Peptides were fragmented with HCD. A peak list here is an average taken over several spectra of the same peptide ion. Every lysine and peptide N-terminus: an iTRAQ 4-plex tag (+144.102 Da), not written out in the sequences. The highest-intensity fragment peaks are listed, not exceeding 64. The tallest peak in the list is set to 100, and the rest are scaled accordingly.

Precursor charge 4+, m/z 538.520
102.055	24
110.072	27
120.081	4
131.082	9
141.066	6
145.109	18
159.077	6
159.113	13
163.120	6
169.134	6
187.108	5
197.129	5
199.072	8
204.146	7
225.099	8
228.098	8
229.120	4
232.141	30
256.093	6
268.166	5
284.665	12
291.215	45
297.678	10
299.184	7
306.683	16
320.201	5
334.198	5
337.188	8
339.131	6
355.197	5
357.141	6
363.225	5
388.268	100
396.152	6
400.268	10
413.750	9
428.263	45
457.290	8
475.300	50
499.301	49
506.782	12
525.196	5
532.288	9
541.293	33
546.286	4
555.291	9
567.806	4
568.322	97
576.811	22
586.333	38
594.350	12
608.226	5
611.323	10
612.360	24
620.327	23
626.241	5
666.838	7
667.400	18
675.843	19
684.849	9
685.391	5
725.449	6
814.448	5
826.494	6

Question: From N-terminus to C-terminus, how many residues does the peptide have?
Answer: Peptide length = 18 residues.

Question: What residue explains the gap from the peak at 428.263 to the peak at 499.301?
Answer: Between the peaks lies a gap of 71.038, matching alanine (A), for which the residue mass is 71.037.

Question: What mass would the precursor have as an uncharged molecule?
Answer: 2150.051 Da, which is the difference m/z − 1.00728 multiplied by 4.

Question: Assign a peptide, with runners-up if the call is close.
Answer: SPVASVESAS[+79.9663]GETLHSPK, probability 0.95

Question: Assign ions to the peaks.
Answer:
imm E	102.055
imm H	110.072
internal AS-CO	131.082
internal AS-H2O	141.066
cleaved tag	145.109
internal AS	159.077
internal SV-CO	159.113
internal PV-CO	169.134
internal SV	187.108
internal PV	197.129
a1	204.146
internal HS	225.099
internal VE	229.120
b1	232.141
internal PVA	268.166
y1	291.215
y4-H2O++	297.678
y4++	306.683
internal PVAS	355.197
y5++	363.225
y2	388.268
a3	400.268
y6++	413.750
b3	428.263
y3-H2O	457.290
y3	475.300
b4	499.301
y8++	506.782
y9-H3PO4++	541.293
b5-H2O	568.322
y10-H3PO4++	576.811
b5	586.333
y4-H2O	594.350
y4	612.360
y11-H3PO4++	620.327
y12-H3PO4++	684.849
y5	725.449
b7	814.448
y6	826.494

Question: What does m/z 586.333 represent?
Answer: m/z 586.333 represents b5, namely the first 5 residues (SPVAS), charge 1+.

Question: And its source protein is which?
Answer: Alpha-2-HS-glycoprotein (Ahsg, P29699), residues 305 to 322.

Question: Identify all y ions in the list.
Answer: y1, y2, y3, y4, y5, y6 and y8.

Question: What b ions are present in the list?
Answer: b1, b3, b4, b5 and b7.